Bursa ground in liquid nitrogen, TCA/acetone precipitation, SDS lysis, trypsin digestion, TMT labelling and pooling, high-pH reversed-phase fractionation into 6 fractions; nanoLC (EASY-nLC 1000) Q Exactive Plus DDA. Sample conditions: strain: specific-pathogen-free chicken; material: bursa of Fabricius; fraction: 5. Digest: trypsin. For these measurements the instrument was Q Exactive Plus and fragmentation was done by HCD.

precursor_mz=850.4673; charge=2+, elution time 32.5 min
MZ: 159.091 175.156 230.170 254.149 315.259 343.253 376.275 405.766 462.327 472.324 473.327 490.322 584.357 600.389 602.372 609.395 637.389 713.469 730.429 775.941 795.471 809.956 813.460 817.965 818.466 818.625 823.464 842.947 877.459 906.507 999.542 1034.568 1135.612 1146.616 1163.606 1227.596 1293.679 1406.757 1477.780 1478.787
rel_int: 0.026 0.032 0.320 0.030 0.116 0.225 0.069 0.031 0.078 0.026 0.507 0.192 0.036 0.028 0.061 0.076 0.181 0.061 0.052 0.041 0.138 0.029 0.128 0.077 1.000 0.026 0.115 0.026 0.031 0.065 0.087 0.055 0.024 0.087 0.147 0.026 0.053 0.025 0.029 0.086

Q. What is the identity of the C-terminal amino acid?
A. Residue: lysine (K).

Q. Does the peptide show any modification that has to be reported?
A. Yes. Mods: a TMT 6/10/11-plex tag on the N-terminus, oxidation on M5 and a TMT 6/10/11-plex tag on K9.

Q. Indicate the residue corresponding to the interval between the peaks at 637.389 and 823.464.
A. The separation is 186.075, consistent with tryptophan (W) at residue mass 186.079.

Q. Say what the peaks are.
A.
mz,ion
159.091,W immonium
230.170,intact tag
315.259,a1+
343.253,b1+
376.275,y1+
462.327,a2+
473.327,y2+
490.322,b2+
584.357,y3-H2O+
602.372,y3+
609.395,a3+
637.389,b3+
730.429,y4+
795.471,a4+
813.460,y5-CH4SO+
818.466,precursor-CH4SO++
823.464,b4+
877.459,y5+
906.507,b5-CH4SO+
999.542,y6-CH4SO+
1034.568,b6-CH4SO+
1146.616,y7-CH4SO+
1163.606,b7-CH4SO+
1227.596,b7+
1293.679,y8-CH4SO+

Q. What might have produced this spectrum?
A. [+229.1629]-LFFWM[+15.9949]QEPK[+229.1629]
Estimated confidence: high

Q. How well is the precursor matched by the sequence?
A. That is an error of -0.5 ppm, since the calculated m/z is 850.4677.

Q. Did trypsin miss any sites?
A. Missed cleavages: none.

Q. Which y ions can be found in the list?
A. y1, y2, y3, y4 and y5.